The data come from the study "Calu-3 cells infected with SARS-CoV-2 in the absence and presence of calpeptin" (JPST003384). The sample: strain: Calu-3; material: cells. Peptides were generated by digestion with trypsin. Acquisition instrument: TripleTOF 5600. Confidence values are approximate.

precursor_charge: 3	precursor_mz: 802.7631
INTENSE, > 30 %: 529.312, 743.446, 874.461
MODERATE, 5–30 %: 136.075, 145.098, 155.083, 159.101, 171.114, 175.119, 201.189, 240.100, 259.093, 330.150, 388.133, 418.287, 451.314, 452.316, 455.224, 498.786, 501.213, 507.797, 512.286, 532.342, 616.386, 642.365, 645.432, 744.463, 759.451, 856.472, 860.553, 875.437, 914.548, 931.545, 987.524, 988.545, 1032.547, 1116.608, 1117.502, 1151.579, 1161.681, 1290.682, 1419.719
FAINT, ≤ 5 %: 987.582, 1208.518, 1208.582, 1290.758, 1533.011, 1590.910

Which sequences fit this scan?
(+304.21)-LNINTATEEELMTLPGVTR 99%

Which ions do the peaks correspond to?
175.119 (y1), 529.312 (y5), 743.446 (y7), 987.582 (y9), 1116.608 (y10), 532.342 (b2), 645.432 (b3), 759.451 (b4), 931.545 (b6), 1290.682 (b9), 1419.719 (b10), 512.286 (y5-NH3), 856.472 (y8-H2O), 155.083 (internal PG), 259.093 (internal EE), 388.133 (internal EEE)

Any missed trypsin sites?
No, none.

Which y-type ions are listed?
y1, y5, y7, y9 and y10.

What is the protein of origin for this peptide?
Endonuclease/exonuclease/phosphatase family domain-containing protein 1 (EEPD1, Q7L9B9), residues 40 to 58.

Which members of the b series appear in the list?
b2, b3, b4, b6, b9 and b10.